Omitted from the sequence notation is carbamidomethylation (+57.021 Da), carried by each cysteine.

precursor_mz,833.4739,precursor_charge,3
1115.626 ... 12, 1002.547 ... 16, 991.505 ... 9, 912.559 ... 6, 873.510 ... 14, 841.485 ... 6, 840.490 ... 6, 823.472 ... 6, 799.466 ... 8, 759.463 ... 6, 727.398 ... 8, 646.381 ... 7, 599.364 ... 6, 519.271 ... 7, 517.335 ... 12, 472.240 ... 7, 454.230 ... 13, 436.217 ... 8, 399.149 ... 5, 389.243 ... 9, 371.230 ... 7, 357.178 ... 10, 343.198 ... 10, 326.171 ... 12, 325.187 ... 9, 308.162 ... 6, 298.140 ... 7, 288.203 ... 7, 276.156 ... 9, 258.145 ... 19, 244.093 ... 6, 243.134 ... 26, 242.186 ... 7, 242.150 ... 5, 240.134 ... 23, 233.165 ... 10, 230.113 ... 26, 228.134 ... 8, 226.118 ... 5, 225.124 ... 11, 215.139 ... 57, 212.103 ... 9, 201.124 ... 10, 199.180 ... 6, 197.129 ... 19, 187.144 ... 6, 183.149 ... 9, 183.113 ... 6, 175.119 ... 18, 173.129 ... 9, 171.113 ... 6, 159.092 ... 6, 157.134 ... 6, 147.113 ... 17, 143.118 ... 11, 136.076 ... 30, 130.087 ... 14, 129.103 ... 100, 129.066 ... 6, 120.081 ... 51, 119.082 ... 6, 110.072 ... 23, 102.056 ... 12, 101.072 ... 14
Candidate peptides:
  ELTQIKQKVDSLLENLEKIEK, 99%
Chemical formula: C110H192N28O37
Precursor error: -0.2 ppm
Bond coverage: 12 of 20
Neutral mass: 2497.400 Da
Assigned peaks:
147.113 → y(1)
276.156 → y(2)
389.243 → y(3)
517.335 → y(4)
646.381 → y(5)
759.463 → y(6)
873.510 → y(7)
1002.547 → y(8)
1115.626 → y(9)
243.134 → b(2)
472.240 → b(4)
841.485 → b(7)
129.103 → y(1)-18
130.087 → y(1)-17
258.145 → y(2)-18
371.230 → y(3)-18
225.124 → b(2)-18
326.171 → b(3)-18
454.230 → b(4)-18
823.472 → b(7)-18
102.056 → a(1)
215.139 → a(2)
325.187 → int LTQ-18
343.198 → int LTQ
357.178 → int LEN
101.072 → imm Q

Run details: Derived from Homo sapiens. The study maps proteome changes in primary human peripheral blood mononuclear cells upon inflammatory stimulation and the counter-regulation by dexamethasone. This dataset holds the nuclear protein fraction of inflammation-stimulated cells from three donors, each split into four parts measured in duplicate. Sample conditions: material: peripheral blood mononuclear cells; treatment: inflammatory stimulation; extract: nuclear proteins; method: Q Exactive LC-MS/MS. Fragmentation | HCD.